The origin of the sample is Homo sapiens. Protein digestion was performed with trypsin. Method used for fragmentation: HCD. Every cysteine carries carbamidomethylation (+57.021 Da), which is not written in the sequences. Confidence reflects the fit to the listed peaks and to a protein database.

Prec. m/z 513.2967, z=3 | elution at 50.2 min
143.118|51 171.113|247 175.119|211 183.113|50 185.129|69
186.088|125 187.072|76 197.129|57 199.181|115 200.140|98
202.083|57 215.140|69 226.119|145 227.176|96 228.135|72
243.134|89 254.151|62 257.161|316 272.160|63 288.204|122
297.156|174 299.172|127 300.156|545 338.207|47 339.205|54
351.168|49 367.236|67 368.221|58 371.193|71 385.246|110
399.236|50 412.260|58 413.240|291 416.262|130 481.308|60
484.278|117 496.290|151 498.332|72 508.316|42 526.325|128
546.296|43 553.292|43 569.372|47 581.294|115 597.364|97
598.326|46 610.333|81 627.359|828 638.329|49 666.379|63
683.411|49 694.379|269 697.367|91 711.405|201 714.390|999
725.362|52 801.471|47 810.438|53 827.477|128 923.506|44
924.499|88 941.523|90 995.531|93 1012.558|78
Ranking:
1. LGEILANLSNPQLR (confidence 99%)
Modifications: none; Calculated mass: 1536.8624 Da; Precursor mass error: +3.8 ppm; Backbone bonds with an ion: 12 of 13; Species: Homo sapiens; Residues the ladder does not order: L1-G2
Peak labels: 175.12 -> y1; 288.20 -> y2; 416.26 -> y3; 257.16 -> y4 2+; 627.36 -> y5; 714.39 -> y6; 827.48 -> y7; 941.52 -> y8; 1012.56 -> y9; 171.11 -> b2; 300.16 -> b3; 413.24 -> b4; 526.33 -> b5; 597.36 -> b6; 711.41 -> b7; 399.24 -> y3-NH3; 496.29 -> y4-NH3; 610.33 -> y5-NH3; 697.37 -> y6-NH3; 923.51 -> y8-H2O; 924.50 -> y8-NH3; 995.53 -> y9-NH3; 508.32 -> b5-H2O; 694.38 -> b7-NH3; 143.12 -> a2; 272.16 -> a3; 385.25 -> a4; 498.33 -> a5; 683.41 -> a7; 185.13 -> int LA; 186.09 -> int AN; 187.07 -> int GE; 199.18 -> int IL-CO; 200.14 -> int NL-CO; 202.08 -> int SN; 215.14 -> int EI-CO; 226.12 -> int PQ; 227.18 -> int IL; 228.14 -> int NL; 243.13 -> int EI; 299.17 -> int LAN; 339.21 -> int PQL; 412.26 -> int ILAN